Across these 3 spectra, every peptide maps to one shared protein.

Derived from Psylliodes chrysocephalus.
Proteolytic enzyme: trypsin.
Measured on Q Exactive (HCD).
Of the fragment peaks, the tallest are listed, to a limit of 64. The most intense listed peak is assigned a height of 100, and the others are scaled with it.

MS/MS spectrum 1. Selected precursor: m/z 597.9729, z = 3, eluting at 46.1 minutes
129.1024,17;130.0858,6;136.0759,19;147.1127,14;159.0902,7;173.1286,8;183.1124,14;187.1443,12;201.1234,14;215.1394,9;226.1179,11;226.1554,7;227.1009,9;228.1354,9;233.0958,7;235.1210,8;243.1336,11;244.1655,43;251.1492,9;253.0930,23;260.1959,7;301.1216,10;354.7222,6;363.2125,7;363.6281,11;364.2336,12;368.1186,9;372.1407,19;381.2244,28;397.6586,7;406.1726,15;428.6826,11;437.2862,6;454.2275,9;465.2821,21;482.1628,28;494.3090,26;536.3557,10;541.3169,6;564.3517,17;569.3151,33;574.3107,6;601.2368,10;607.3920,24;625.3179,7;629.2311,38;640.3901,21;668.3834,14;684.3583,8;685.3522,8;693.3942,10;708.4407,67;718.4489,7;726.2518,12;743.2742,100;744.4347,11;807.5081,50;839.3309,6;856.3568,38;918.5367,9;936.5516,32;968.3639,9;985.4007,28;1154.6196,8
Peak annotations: 147.1127 y1, 244.1655 y2, 381.2244 y3, 494.3090 y4, 607.3920 y5, 708.4407 y6, 354.7222 y6++, 807.5081 y7, 936.5516 y8, 253.0930 b2, 368.1186 b3, 482.1628 b4, 629.2311 b5, 743.2742 b6, 372.1407 b6++, 856.3568 b7, 428.6826 b7++, 985.4007 b8, 129.1024 y1-H2O, 130.0858 y1-NH3, 226.1554 y2-H2O, 363.2125 y3-H2O, 918.5367 y8-H2O, 726.2518 b6-NH3, 363.6281 b6-NH3++, 839.3309 b7-NH3, 601.2368 a5, 173.1286 int. VT-CO, 183.1124 int. VT-H2O, 187.1443 int. TL-CO, 201.1234 int. VT, 215.1394 int. TL, 228.1354 int. NI, 235.1210 int. HP, 243.1336 int. IE, 251.1492 int. LH, 364.2336 int. LLH, 465.2821 int. TLLH
First choice: DHDNFNIEVTLLHPK (prob. 99%)

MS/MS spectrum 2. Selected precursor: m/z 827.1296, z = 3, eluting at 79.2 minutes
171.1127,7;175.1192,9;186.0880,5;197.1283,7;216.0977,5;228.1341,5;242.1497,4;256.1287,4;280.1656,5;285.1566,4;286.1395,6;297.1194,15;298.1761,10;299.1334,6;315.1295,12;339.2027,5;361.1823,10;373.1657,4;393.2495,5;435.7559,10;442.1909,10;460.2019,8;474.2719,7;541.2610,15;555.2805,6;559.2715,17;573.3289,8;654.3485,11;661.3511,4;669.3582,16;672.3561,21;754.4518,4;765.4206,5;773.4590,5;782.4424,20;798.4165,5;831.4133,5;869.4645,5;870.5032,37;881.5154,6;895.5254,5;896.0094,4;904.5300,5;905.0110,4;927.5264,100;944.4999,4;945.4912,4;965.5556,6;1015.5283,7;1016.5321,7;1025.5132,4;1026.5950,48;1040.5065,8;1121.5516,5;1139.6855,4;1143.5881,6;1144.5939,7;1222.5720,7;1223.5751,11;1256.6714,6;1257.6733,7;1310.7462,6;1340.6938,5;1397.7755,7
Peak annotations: 175.1192 y1, 361.1823 y3, 474.2719 y4, 573.3289 y5, 773.4590 y7, 870.5032 y8, 435.7559 y8++, 927.5264 y9, 1026.5950 y10, 1139.6855 y11, 1310.7462 y13, 1397.7755 y14, 171.1127 b2, 286.1395 b3, 460.2019 b5, 559.2715 b6, 672.3561 b7, 1340.6938 b14, 896.0094 y18-NH3++, 442.1909 b5-H2O, 541.2610 b6-H2O, 654.3485 b7-H2O, 197.1283 int. PV, 228.1341 int. NL, 280.1656 int. PVT-H2O, 285.1566 int. GNL, 298.1761 int. PVT
First choice: VADSSVIPVTISGNLVGPSIVIGER (prob. 99%)

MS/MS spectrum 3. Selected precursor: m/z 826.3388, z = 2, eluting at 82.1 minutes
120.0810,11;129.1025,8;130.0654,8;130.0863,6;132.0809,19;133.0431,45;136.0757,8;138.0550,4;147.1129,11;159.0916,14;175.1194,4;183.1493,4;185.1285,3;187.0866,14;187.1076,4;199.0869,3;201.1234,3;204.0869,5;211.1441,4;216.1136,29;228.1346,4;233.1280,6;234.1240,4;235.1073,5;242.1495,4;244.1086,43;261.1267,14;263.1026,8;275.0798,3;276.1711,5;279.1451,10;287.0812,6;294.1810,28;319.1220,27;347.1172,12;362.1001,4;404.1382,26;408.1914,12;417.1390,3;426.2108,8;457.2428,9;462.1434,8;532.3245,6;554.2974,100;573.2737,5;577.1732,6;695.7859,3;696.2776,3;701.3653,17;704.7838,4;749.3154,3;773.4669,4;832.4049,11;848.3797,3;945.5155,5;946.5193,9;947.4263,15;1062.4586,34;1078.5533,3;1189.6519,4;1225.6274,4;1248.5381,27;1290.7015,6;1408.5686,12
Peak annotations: 147.1129 y1, 294.1810 y2, 457.2428 y3, 554.2974 y4, 701.3653 y5, 832.4049 y6, 947.4263 y7, 1062.4586 y8, 1248.5381 y9, 1408.5686 y10, 704.7838 y10++, 244.1086 b2, 404.1382 b3, 129.1025 y1-H2O, 130.0863 y1-NH3, 276.1711 y2-H2O, 408.1914 y6-NH3++, 695.7859 y10-H2O++, 696.2776 y10-NH3++, 216.1136 a2, 319.1220 int. WC[+57.0215]-CO, 347.1172 int. WC[+57.0215], 362.1001 int. DDM, 417.1390 int. WDD, 462.1434 int. C[+57.0215]WD, 577.1732 int. C[+57.0215]WDD, 120.0810 immonium F, 133.0431 immonium C(cam), 136.0757 immonium Y, 159.0916 immonium W
First choice: GWC[+57.0215]WDDMFPYFK (prob. 99%)

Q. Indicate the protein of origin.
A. Glucose-methanol-choline oxidoreductase N-terminal domain-containing protein (PSYICH_LOCUS8790, A0A9P0GFY0).

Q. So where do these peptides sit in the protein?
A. GWCWDDMFPYFK (173-184), DHDNFNIEVTLLHPK (447-461), VADSSVIPVTISGNLVGPSIVIGER (578-602).

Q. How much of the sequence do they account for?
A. Out of 612 residues, 52; that is 8%.